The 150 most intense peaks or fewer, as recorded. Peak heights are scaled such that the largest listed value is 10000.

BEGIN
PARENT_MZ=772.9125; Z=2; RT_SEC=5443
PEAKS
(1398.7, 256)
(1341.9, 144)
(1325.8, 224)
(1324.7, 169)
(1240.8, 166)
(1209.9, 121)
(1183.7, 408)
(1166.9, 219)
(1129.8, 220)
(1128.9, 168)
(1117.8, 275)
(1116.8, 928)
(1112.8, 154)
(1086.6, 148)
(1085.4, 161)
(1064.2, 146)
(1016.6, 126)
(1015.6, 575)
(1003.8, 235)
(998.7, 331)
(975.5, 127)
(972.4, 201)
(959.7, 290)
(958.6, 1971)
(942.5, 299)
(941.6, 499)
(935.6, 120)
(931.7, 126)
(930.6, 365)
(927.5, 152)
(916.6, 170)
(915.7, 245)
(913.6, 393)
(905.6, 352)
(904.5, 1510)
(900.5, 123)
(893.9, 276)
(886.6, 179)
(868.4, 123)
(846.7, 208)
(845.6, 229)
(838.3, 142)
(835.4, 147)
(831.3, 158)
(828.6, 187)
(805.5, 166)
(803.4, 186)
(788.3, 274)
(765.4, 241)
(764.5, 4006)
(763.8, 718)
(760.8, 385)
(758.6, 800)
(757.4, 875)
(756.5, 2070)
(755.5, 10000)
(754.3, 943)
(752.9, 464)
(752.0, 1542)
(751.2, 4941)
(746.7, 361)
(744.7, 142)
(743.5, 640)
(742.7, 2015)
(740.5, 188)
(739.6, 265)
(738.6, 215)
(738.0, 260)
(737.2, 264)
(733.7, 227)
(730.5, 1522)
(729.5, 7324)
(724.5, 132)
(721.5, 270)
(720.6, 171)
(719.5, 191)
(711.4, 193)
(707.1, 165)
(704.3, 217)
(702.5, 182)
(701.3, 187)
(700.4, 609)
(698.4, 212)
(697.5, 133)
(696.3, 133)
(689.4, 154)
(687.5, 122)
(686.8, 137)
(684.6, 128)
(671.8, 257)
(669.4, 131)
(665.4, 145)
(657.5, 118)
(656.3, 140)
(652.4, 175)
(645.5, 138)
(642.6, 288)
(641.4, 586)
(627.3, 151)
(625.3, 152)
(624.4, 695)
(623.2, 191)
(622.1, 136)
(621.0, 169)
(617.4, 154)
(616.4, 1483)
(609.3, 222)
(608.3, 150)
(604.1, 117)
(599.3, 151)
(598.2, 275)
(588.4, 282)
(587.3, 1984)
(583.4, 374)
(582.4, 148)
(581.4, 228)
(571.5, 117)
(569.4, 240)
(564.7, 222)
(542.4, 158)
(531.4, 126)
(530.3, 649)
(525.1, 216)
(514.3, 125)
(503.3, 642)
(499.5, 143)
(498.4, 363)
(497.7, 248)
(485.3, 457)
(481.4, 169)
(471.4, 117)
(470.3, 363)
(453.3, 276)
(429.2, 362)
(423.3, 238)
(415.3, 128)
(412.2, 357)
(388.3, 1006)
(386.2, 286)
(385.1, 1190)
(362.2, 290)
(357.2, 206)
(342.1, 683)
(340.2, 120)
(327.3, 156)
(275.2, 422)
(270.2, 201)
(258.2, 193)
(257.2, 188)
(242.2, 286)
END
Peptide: [Carbamyl]-RNDLVFGIGPAGTGK
Assignment confidence: likely
Fragment assignments:
ion	m/z
y4	362.2
b3-NH3	412.2
b3	429.2
y6	530.3
y6 M+1	531.4
y7	587.3
y7 M+1	588.4
y13²⁺	616.4
b5-NH3	624.4
b5-NH3 M+1	625.3
b5	641.4
b5 M+1	642.6
y8	700.4
y8 M+1	701.3
y9	757.4
b7	845.6
y10	904.5
y10 M+1	905.6
a8	930.6
b8-NH3	941.6
b8-NH3 M+1	942.5
b8	958.6
b8 M+1	959.7
b9	1015.6
b9 M+1	1016.6
y12	1116.8
y12 M+1	1117.8
b11	1183.7
b14	1398.7

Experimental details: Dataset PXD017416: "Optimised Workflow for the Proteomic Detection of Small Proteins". Sample source (organism): Bacillus subtilis subsp. subtilis str. 168. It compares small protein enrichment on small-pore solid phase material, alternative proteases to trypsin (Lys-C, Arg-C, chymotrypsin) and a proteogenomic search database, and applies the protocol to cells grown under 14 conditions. Recorded for this sample: strain: 168 trp+; material: cells; extract: Lys-C digest; method: LTQ Orbitrap Elite, CID. Cleavage enzyme: trypsin. Fragmentation by CID. Fragments were measured at unit resolution, so match them within 0.5 m/z.